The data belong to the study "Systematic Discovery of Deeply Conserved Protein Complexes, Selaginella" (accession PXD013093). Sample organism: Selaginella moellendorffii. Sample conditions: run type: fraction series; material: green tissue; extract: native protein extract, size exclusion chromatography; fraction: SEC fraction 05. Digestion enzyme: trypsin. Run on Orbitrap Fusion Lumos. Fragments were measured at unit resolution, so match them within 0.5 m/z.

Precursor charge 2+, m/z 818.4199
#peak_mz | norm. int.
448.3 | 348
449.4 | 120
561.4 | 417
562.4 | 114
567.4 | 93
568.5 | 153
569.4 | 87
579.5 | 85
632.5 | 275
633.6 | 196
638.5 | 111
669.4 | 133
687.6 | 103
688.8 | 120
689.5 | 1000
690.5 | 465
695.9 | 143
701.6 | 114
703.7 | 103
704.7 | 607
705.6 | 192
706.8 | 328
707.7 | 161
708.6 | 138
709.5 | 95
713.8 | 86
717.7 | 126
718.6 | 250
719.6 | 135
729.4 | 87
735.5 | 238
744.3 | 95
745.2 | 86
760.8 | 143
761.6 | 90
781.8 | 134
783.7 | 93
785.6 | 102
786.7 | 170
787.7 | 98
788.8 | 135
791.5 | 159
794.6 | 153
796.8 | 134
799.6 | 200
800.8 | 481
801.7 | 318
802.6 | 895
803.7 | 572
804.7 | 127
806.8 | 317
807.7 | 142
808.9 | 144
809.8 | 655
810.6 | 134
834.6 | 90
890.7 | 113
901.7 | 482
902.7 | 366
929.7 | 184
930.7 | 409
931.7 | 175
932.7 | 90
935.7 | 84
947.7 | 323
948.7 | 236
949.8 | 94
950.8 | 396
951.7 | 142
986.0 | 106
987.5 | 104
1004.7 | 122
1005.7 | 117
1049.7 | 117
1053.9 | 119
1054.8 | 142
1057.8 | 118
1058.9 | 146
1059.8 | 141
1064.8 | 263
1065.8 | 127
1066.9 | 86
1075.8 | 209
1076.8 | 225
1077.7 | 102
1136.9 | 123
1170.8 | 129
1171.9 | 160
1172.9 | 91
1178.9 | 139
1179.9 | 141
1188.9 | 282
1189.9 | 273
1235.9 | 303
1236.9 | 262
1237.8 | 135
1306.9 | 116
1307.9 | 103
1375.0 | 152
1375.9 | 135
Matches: {"DLTAGNYVLGALGESR": 0.99}
Mods: none
Molecular formula: C70H114N20O25
Monoisotopic mass: 1634.8264 Da
Mass error: -0.7 ppm
Matched intensity: 44%
Bonds covered: 11 of 15
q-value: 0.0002
Precursor neutral mass: 1634.825 Da
Order not fixed by the main ion series: D1-L2, G13-R16
Matched peaks: 448.3: y4, 561.4: y5, 632.5: y6, 689.5: y7, 802.6: y8, 901.7: y9, 1064.8: y10, 1178.9: y11, 1235.9: y12, 1306.9: y13, 704.7: y14^2, 735.5: b7, 834.6: b8, 947.7: b9, 1004.7: b10, 1075.8: b11, 785.6: y8-17, 929.7: b9-18, 1170.8: b12-18, 809.8: parent-18^2, 449.4: y4 isotope, 562.4: y5 isotope, 690.5: y7 isotope, 803.7: y8 isotope, 948.7: b9 isotope, 1065.8: y10 isotope, 1236.9: y12 isotope, 1307.9: y13 isotope